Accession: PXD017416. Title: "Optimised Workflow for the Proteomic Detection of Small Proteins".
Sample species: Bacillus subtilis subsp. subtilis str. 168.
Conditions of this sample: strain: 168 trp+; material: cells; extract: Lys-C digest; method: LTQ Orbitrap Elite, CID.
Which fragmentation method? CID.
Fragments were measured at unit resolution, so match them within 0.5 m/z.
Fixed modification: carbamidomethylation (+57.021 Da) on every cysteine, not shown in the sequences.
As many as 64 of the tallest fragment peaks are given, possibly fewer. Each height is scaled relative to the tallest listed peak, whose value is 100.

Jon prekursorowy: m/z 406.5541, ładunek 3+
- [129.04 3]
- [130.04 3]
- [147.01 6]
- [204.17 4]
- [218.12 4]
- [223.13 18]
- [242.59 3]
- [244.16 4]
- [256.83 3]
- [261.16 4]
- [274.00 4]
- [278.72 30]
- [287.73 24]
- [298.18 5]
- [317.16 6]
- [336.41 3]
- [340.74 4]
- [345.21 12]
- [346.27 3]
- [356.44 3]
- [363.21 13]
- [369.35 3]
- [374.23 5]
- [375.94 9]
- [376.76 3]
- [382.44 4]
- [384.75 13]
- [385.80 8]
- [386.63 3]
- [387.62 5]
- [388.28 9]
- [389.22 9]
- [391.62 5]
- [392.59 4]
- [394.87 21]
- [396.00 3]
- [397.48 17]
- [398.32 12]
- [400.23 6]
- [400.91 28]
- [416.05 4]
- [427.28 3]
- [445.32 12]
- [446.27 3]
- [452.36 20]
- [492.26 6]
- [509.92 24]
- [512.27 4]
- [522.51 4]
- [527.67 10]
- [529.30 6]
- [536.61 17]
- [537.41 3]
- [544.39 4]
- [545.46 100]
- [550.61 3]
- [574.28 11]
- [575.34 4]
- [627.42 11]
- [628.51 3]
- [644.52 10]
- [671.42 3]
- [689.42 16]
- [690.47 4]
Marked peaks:
* 147.01 = y1+
* 218.12 = y2+
* 278.72 = y5-H2O++
* 287.73 = y5++
* 345.21 = y6++
* 374.23 = y3+
* 388.28 = a4+
* 400.91 = precursor-H2O+++
* 445.32 = y4+
* 446.27 = y4+ M+1
* 452.36 = y8++
* 509.92 = y9++
* 529.30 = b5+
* 536.61 = b10++ or y10-H2O++
* 545.46 = y10++
* 574.28 = y5+
* 575.34 = y5+ M+1
* 644.52 = b6+
* 689.42 = y6+
* 690.47 = y6+ M+1
Proposed sequence: KADTLDEARAK
Posterior probability: 99%
Mods: none | Error: -0.6 ppm | Backbone bonds with an ion: 9 of 10 | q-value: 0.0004 | Protein match: Pyrimidine-nucleoside phosphorylase (pdp, P39142) | Protein positions: 285-295 | Species: Bacillus subtilis | Neutral mass: 1216.640 Da | Residues whose order the peaks leave open: T4-L5